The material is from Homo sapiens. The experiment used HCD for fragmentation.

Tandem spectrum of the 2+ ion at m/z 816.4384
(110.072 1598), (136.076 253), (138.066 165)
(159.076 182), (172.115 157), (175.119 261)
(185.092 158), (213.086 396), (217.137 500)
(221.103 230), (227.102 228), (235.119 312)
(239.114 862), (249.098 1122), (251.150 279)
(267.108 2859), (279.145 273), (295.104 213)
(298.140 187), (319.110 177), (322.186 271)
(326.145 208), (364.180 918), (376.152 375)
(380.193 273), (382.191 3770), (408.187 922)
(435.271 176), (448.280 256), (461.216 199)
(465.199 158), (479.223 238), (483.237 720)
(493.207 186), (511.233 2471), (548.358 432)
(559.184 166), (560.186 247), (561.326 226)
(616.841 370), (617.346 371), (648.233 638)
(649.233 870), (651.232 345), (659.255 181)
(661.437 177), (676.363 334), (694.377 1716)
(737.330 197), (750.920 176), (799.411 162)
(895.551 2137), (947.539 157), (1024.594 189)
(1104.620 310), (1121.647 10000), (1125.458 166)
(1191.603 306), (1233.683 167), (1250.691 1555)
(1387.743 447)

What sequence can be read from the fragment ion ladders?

The precursor, m/z 816.4384 with charge state 2+, has neutral mass 1630.862 Da.

y series, read from the C-terminus, beginning at water plus a proton (19.018):
y1 175.119: +156.101 = R
y2 322.186: +147.067 = F
y3 435.271: +113.085 = L/I
y4 548.358: +113.087 = L/I
y5 661.437: +113.079 = L/I
y7 895.551: +234.114 = tentatively A + Y, or F + S, or H + P, order unknown
y8 1024.594: +129.043 = E
y9 1121.647: +97.053 = P
y10 1250.691: +129.044 = E
y11 1387.743: +137.052 = H
Going from the last y ion to the whole peptide (MH+): 244.13 = tentatively F + P, or L/I + M, order unknown

b ions in order from the N-terminus, measured from a proton (1.007):
b? 382.191: +381.184 = a gap (residues unknown)
b? 511.233: +129.042 = E
b? 737.330: +226.097 = tentatively E + P, order unknown

Putting the steps together: {244.13}HEPE{234.114}LLLFR. This is not a full sequence. L stands for leucine or isoleucine, which have the same mass.

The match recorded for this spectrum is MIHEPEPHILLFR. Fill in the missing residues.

244.13: MI, 244.125 by calculation
234.114: PH, 234.112 by calculation
The whole peptide comes to 1630.865 Da, against 1630.862 measured.

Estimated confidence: confident, 99%
Fragment matches:
1121.65 → y9
382.19 → b3
267.11 → HE internal
511.23 → b4
895.55 → y7
694.38 → y11++
110.07 → imm H
1250.69 → y10
249.10 → HE-H2O internal
364.18 → b3-H2O
239.11 → HE-CO internal
483.24 → a4
217.14 → a2
1387.74 → y11
548.36 → y4
617.35 → y10-H2O++ iso1
616.84 → y10-H2O++
235.12 → PH internal
1104.62 → y9-NH3
251.15 → IH internal
380.19 → IHE internal
322.19 → y2
175.12 → y1
448.28 → y7++
227.10 → EP internal
561.33 → y9++
461.22 → PEPH internal
737.33 → b6
1024.59 → y8
493.21 → HEPE internal
661.44 → y5
435.27 → y3
750.92 → y12++